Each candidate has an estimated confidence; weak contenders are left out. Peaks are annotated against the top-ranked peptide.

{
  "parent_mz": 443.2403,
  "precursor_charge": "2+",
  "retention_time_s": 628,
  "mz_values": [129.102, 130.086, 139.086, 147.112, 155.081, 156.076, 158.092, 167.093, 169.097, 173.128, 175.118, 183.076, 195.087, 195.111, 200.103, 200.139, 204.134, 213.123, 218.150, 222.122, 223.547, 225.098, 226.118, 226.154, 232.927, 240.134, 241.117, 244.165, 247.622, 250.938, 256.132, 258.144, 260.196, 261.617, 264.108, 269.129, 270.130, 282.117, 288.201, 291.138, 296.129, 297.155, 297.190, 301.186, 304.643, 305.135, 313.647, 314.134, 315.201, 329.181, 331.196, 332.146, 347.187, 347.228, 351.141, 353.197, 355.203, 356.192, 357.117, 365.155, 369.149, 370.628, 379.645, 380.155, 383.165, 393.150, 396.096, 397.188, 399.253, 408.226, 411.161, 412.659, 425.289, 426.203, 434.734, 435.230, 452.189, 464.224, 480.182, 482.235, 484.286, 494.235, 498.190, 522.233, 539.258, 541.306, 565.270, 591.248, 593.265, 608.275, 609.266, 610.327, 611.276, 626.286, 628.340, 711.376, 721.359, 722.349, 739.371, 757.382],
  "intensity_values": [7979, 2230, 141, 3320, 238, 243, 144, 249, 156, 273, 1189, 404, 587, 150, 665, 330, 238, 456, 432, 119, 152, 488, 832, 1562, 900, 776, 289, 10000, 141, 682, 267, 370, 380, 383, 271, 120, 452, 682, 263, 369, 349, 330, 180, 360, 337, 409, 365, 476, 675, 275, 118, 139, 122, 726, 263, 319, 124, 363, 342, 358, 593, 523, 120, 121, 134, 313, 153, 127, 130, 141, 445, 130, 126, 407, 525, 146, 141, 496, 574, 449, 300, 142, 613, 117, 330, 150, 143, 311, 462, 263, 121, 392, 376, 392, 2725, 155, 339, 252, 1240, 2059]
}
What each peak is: y1 at 147.112, y2 at 260.196, y3 at 347.228, y4 at 484.286, y5 at 541.306, y6 at 628.340, y7 at 757.382, b2 at 258.144, b5 at 539.258, b5^2+ at 270.130, b6 at 626.286, b6^2+ at 313.647, b7 at 739.371, y1-H2O at 129.102, y1-NH3 at 130.086, y6-H2O at 610.327, b2-H2O at 240.134, b2-NH3 at 241.117, b5-NH3 at 522.233, b5-NH3^2+ at 261.617, b6-H2O at 608.275, b6-NH3 at 609.266, b6-H2O^2+ at 304.643, b6-NH3^2+ at 305.135, b7-H2O at 721.359, b7-NH3 at 722.349, a7 at 711.376, internal SGH-H2O at 264.108, internal SGH at 282.117, internal SGHS at 369.149, internal ESGH at 411.161
Suggested sequence: KESGHSLK
Conf.: 99%
PTMs: none | Theoretical neutral mass: 884.4716 Da | Mass error: -6.2 ppm | Explained intensity: 46% | Bond coverage: 7 of 7 | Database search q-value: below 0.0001 | Protein: Sorting and assembly machinery component 50 homolog (Samm50, Q8BGH2) | Neutral mass: 884.466 Da | Stretches of unproven order: none

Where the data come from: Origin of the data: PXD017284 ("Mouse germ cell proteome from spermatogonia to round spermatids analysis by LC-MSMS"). The sample was sourced from Mus musculus. The sample: material: male germ cells; fraction: fraction 1. Digestion of the proteins employed trypsin. Spectra were recorded on Q Exactive HF using HCD fragmentation.